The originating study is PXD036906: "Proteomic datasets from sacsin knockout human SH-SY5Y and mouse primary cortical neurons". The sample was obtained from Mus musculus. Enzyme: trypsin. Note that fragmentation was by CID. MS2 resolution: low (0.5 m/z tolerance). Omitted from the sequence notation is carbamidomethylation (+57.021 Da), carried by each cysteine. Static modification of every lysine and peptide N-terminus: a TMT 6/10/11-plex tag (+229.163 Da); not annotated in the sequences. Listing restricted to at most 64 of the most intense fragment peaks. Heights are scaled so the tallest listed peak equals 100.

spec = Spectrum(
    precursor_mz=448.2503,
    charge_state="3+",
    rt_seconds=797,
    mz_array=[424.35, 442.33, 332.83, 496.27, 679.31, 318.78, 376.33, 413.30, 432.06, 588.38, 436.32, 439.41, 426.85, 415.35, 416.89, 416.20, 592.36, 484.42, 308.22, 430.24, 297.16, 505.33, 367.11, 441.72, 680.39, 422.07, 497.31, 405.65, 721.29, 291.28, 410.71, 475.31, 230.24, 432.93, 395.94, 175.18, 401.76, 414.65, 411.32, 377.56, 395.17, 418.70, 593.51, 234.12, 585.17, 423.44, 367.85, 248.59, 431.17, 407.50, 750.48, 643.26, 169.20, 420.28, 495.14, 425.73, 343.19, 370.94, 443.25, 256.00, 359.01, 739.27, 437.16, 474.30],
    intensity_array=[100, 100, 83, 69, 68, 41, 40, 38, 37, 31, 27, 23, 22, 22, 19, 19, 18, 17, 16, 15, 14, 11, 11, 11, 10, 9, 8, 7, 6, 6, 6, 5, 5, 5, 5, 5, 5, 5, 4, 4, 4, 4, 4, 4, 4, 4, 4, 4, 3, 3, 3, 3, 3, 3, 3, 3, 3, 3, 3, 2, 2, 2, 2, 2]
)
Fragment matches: 505.33 y_2 | 592.36 y_3 | 679.31 y_4 | 750.48 y_5 | 424.35 y_6^2 | 496.27 b_2 | 332.83 b_4^2 | 484.42 b_7^2 | 415.35 y_6-H2O^2 | 297.16 b_3^2 or y_3^2 | 376.33 y_1 or b_5^2 | 442.33 p-H2O^3 | 497.31 b_2+i | 593.51 y_3+i | 680.39 y_4+i
Suggested sequence: EHPASSEK (99%)
Monoisotopic mass: 1341.7294 Da
Share of listed intensity explained: 56%
Order not shown by the fragments: E1-H2